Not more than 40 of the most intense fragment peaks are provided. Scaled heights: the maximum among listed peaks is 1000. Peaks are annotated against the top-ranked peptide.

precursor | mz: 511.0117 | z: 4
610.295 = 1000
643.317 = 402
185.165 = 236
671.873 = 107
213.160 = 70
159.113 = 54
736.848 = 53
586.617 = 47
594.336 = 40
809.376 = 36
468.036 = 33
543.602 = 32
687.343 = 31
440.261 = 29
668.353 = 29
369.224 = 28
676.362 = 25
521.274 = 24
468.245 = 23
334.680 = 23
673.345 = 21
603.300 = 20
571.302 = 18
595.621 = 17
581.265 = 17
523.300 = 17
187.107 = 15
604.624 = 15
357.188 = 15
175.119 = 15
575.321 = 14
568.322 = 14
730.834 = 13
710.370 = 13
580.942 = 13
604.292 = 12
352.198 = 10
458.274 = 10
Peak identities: none made
Possible identities: not identified

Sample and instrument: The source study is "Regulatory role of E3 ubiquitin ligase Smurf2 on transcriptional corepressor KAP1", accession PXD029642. The material is from Homo sapiens. Protease used: trypsin. Data were collected with HCD fragmentation on Q Exactive.